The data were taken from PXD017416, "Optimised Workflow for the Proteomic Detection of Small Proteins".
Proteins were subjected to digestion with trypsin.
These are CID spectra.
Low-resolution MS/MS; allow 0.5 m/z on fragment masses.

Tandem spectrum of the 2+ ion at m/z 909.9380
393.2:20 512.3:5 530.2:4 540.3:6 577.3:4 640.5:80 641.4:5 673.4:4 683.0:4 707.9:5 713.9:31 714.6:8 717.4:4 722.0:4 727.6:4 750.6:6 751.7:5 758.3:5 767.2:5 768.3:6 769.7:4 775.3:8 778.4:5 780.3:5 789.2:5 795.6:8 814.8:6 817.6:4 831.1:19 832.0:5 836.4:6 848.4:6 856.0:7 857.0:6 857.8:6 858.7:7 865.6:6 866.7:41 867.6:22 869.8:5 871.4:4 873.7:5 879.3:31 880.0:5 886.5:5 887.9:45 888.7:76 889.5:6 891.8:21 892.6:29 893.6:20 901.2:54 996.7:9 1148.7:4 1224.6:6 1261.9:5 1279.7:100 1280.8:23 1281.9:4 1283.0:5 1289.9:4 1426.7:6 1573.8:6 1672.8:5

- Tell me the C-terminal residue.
  The residue is lysine (K).

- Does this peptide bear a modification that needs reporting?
  Yes, as follows: carbamylation on the N-terminus.

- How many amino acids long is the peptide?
  16 amino acid residues.

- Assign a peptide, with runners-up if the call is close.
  {"[Carbamyl]-DAYFPGEEVQGTVHVK": "85%", "something else": "15%"}

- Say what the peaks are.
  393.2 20 b3
512.3 5 a4
530.2 4 n/a
540.3 6 b4
577.3 4 n/a
640.5 80 y6
641.4 5 y6 13C
673.4 4 n/a
683.0 4 n/a
707.9 5 n/a
713.9 31 y13²⁺
714.6 8 n/a
717.4 4 n/a
722.0 4 n/a
727.6 4 n/a
750.6 6 n/a
751.7 5 n/a
758.3 5 n/a
767.2 5 n/a
768.3 6 n/a
769.7 4 n/a
775.3 8 n/a
778.4 5 n/a
780.3 5 n/a
789.2 5 n/a
795.6 8 y14²⁺
814.8 6 n/a
817.6 4 n/a
831.1 19 y15²⁺
832.0 5 n/a
836.4 6 n/a
848.4 6 n/a
856.0 7 n/a
857.0 6 n/a
857.8 6 n/a
858.7 7 n/a
865.6 6 n/a
866.7 41 n/a
867.6 22 y8
869.8 5 n/a
871.4 4 n/a
873.7 5 n/a
879.3 31 n/a
880.0 5 n/a
886.5 5 n/a
887.9 45 n/a
888.7 76 n/a
889.5 6 n/a
891.8 21 n/a
892.6 29 n/a
893.6 20 n/a
901.2 54 p-H2O²⁺
996.7 9 y9
1148.7 4 n/a
1224.6 6 n/a
1261.9 5 n/a
1279.7 100 y12
1280.8 23 y12 13C
1281.9 4 n/a
1283.0 5 n/a
1289.9 4 n/a
1426.7 6 y13
1573.8 6 b14
1672.8 5 b15

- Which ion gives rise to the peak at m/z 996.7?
  That peak, m/z 996.7, is y9: the last 9 residues (EVQGTVHVK), charge 1+.

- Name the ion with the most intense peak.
  That's y12 at m/z 1279.7, in other words the last 12 residues (PGEEVQGTVHVK), charge 1+.